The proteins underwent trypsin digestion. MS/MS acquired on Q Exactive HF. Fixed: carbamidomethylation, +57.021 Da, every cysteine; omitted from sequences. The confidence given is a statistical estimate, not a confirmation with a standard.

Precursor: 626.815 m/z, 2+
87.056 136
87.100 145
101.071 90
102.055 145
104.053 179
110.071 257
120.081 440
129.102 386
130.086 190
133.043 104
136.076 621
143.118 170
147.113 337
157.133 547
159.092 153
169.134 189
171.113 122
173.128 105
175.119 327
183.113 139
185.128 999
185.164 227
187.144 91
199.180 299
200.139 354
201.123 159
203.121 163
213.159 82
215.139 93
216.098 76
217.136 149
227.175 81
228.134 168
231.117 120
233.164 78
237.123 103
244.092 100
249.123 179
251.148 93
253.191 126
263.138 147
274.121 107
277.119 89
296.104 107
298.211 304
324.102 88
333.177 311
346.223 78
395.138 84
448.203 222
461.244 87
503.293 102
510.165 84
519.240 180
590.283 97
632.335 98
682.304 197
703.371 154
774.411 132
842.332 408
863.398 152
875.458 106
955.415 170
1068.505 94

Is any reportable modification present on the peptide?
Negative.

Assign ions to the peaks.
imm(E)	102.055
y1-H2O	129.102
y1-NH3	130.086
imm(C(cam))	133.043
imm(Y)	136.076
y1	147.113
a2	157.133
b2	185.128
int. ADG	244.092
b3	298.211
y3	333.177
int. CYA	395.138
y4	448.203
int. CYAD	510.165
y5	519.240
y6	682.304
y7	842.332
y8	955.415
y9	1068.505

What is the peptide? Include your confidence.
IALICYADGEK
P(correct): 0.99
Competing matches: -

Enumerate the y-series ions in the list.
y1, y3, y4, y5, y6, y7, y8 and y9.

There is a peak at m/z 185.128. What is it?
m/z 185.128 is labelled b2, which refers to the first 2 residues (IA), charge 1+.

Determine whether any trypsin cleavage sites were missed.
No site was missed.